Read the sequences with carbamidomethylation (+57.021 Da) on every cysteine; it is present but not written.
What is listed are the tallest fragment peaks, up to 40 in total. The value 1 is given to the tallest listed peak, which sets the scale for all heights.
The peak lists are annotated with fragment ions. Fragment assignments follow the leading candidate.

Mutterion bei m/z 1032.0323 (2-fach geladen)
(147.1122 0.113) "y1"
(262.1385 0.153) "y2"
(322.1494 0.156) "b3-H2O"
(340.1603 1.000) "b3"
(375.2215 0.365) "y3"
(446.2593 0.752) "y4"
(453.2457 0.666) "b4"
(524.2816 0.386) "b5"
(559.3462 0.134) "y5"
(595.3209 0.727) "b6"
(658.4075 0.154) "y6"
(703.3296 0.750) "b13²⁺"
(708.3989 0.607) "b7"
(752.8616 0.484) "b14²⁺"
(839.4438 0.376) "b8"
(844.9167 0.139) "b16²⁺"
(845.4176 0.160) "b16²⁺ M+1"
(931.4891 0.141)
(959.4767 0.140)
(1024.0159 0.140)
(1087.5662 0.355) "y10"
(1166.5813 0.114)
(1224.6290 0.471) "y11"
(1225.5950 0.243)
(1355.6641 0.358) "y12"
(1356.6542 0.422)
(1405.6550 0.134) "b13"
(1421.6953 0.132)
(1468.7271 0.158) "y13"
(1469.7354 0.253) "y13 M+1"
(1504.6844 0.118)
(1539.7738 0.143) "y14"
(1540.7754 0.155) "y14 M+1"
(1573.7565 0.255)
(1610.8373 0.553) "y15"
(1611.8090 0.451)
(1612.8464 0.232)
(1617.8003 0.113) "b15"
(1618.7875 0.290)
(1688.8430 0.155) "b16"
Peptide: TTHIAALMHDQGEVIALDK, 99%
Modifications: none | Precursor error: -0.8 ppm | Protein's organism: Homo sapiens | Measured neutral mass: 2062.050 Da

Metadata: Sample: Homo sapiens. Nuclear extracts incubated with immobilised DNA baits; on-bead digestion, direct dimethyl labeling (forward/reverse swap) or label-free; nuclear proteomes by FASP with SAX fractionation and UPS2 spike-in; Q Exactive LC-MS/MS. Sample details: strain: K562; treatment: none (nuclear proteome); extract: nuclear extract, FASP digest; method: label-free, SAX fractionation; fraction: SAX pH 6. The digesting enzyme was trypsin. Fragmentation used: HCD.